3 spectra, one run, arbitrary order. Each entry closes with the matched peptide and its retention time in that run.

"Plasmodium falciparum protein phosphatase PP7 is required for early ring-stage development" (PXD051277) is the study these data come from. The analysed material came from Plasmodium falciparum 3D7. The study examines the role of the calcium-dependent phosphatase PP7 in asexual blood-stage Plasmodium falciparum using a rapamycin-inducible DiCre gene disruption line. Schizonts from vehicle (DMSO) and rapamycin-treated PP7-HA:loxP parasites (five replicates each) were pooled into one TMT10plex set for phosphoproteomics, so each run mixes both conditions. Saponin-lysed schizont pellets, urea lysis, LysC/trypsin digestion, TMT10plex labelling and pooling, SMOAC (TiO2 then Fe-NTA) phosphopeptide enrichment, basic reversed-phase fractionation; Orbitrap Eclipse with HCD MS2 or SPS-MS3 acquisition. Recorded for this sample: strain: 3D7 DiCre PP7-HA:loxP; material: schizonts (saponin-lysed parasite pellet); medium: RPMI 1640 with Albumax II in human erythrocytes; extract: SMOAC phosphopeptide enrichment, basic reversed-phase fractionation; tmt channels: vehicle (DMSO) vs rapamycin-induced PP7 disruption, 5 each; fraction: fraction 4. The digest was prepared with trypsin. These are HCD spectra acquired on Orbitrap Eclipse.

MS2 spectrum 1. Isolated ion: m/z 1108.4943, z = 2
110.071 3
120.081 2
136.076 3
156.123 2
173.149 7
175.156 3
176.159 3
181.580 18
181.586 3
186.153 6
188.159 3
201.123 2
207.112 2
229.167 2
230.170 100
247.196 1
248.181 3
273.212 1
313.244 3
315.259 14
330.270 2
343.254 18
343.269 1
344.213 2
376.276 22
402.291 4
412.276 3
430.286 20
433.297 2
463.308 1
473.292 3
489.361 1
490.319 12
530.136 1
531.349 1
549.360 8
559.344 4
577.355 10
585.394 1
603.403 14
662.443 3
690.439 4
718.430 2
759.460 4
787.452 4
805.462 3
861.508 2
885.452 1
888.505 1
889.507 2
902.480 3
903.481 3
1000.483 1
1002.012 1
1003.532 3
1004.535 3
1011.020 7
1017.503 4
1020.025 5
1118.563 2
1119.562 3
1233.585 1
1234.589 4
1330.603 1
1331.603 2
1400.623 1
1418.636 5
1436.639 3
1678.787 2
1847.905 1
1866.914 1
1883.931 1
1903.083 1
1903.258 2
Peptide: (+229.16)-LSFLS(+79.97)EDDDS(+79.97)DINK(+229.16) - almost certain
Peak assignments: {"120.08": "F immonium", "230.17": "whole tag", "315.26": "a1", "343.25": "b1", "376.28": "y1", "402.29": "a2", "412.28": "b2-18", "430.29": "b2", "473.29": "y2-17", "490.32": "y2", "549.36": "a3", "559.34": "b3-18", "577.36": "b3", "585.39": "y3-18", "603.40": "y3", "662.44": "a4", "690.44": "b4", "718.43": "y4", "759.46": "b5-98", "787.45": "y5-98", "888.51": "b6-98", "902.48": "y6-98", "903.48": "y6-98 iso1", "1003.53": "b7-98", "1004.54": "b7-98 iso1", "1017.50": "y7-98", "1118.56": "b8-98", "1233.59": "b9-98"}
Eluted at 143.7 min

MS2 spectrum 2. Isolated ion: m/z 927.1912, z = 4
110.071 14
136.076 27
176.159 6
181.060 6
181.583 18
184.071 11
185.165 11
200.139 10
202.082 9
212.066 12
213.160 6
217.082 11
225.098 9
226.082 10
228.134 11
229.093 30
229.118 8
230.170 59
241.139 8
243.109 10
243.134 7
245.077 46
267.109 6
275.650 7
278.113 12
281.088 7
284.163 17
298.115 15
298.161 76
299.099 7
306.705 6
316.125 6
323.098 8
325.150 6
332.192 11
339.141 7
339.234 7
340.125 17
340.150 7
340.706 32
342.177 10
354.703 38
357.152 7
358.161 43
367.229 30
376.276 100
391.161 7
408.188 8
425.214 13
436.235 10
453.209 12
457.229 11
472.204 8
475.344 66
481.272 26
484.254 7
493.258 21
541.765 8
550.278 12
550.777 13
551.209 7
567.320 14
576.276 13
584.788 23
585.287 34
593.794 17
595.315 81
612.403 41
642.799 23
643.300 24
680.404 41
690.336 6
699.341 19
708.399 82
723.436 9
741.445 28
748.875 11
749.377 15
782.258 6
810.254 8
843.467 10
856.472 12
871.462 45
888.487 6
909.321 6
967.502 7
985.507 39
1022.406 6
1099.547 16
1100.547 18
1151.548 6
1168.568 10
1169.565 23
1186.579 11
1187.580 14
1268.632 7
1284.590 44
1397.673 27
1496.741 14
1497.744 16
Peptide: (+229.16)-HNNIYNNSVQNNIDEIVIDS(+79.97)DEDEHVK(+229.16) - almost certain
Peak assignments: {"110.07": "H immonium", "136.08": "Y immonium", "184.07": "int NS-18", "185.17": "int IV-28", "200.14": "int NI-28", "202.08": "int NS", "213.16": "int IV", "217.08": "int DE-28", "228.13": "int NI", "229.09": "int NN", "229.12": "int ID", "230.17": "whole tag", "241.14": "b2^2", "243.11": "int QN", "243.13": "int EI", "245.08": "int DE", "267.11": "int EH", "278.11": "int YN", "298.12": "int NNS-18", "298.16": "b3^2", "306.71": "y3^2", "316.13": "int NNS", "339.23": "a1", "340.15": "int IDE-18", "342.18": "int NNI", "354.70": "b4^2", "357.15": "int QNN", "358.16": "int IDE", "367.23": "b1", "376.28": "y1", "436.24": "b5^2", "457.23": "int DEIV", "472.20": "int NIDE", "475.34": "y2", "481.27": "b2", "484.25": "b6-18^2", "493.26": "b6^2", "541.77": "b7-17^2", "550.28": "b7^2", "550.78": "y7^2", "567.32": "a3", "584.79": "b8-18^2", "593.79": "b8^2", "595.32": "b3", "612.40": "y3", "642.80": "y9-98^2", "643.30": "y9-98^2 iso1", "680.40": "a4", "699.34": "y10-98^2", "708.40": "b4", "723.44": "y4-18", "741.45": "y4", "748.88": "y11-98^2", "749.38": "y11-98^2 iso1", "843.47": "a5", "856.47": "y5", "871.46": "b5", "967.50": "b6-18", "985.51": "b6", "1099.55": "b7", "1100.55": "y7", "1168.57": "b8-18", "1186.58": "b8", "1187.58": "b8 iso1", "1268.63": "b9-17", "1284.59": "y9-98", "1397.67": "y10-98", "1496.74": "y11-98", "1497.74": "y11-98 iso1"}
Eluted at 103.8 min

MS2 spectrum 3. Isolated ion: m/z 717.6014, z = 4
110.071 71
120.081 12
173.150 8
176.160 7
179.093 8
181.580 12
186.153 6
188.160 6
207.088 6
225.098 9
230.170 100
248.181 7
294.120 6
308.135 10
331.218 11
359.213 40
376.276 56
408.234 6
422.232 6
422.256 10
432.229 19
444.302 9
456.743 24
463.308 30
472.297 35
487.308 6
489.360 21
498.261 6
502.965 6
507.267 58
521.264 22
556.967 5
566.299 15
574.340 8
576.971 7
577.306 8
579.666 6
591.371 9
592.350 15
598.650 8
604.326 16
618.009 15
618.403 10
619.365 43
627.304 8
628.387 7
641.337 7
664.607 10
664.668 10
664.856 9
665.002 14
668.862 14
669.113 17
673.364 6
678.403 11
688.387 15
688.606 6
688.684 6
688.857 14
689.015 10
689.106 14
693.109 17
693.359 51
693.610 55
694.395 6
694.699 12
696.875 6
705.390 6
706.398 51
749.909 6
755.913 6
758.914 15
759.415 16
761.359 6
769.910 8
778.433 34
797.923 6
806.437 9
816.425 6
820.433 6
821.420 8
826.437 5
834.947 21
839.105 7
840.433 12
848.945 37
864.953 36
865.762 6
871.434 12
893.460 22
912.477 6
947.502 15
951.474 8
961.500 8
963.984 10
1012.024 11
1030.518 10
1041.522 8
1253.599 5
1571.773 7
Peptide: (+229.16)-EIFSHS(+79.97)EPDEK(+229.16)HDC(+57.02)EIK(+229.16) - almost certain
Peak assignments: {"110.07": "H immonium", "120.08": "F immonium", "207.09": "int SH-18", "225.10": "int SH", "230.17": "whole tag", "331.22": "a1", "359.21": "b1", "376.28": "y1", "422.23": "b5^2", "444.30": "a2", "456.74": "b6-98^2", "472.30": "b2", "487.31": "int EK(+229.16)", "489.36": "y2", "521.26": "b7-98^2", "576.97": "y10^3", "577.31": "y10^3 iso1", "591.37": "a3", "618.40": "y3", "619.37": "b3", "627.30": "b9-98^2", "678.40": "a4", "688.39": "b4-18", "693.11": "p-98^4", "693.36": "p-98^4 iso1", "693.61": "p-98^4 iso2", "694.40": "y7^2", "706.40": "b4", "749.91": "y8-18^2", "758.91": "y8^2", "759.42": "y8^2 iso1", "778.43": "y4", "816.43": "y9^2", "864.95": "y10^2", "893.46": "y5", "912.48": "b6-98", "951.47": "int PDEK(+229.16)HD", "963.98": "y12-98^2", "1030.52": "y6", "1041.52": "b7-98", "1253.60": "b9-98"}
Eluted at 79.6 min